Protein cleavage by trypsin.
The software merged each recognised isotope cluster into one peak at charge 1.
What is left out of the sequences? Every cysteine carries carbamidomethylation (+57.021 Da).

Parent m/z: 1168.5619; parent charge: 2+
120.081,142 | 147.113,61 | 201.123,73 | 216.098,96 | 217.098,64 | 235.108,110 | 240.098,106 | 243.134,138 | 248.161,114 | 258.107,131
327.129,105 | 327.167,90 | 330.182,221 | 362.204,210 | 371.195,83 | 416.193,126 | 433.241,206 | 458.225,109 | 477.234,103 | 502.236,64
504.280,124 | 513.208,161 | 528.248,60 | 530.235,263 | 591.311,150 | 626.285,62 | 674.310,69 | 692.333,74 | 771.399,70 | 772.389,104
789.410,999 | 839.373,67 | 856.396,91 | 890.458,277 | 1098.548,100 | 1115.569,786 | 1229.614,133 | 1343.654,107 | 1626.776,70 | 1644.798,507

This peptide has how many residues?
Residues: 22.

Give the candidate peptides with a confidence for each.
FSLEQSPGFNNPQTPTSAANTK
Estimated probability: 99%

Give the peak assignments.
120.081 immonium F, 147.113 y1, 201.123 internal SL, 216.098 internal QS, 217.098 b2-H2O, 235.108 b2, 240.098 internal EQ-H2O, 243.134 internal LE, 248.161 y2, 258.107 internal EQ, 327.167 internal PQT, 330.182 b3-H2O, 362.204 y3, 371.195 internal LEQ, 416.193 internal PGFN, 433.241 y4, 458.225 internal SLEQ, 477.234 b4, 504.280 y5, 530.235 internal PGFNN, 591.311 y6, 674.310 b6-H2O, 771.399 y8-H2O, 772.389 y8-NH3, 789.410 y8, 890.458 y9, 1098.548 y11-NH3, 1115.569 y11, 1229.614 y12, 1343.654 y13

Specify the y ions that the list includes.
y1, y2, y3, y4, y5, y6, y8, y9, y11, y12 and y13.

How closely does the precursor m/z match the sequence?
Expected m/z 1168.5613; deviation +0.5 ppm.

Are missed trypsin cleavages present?
Missed sites: 0.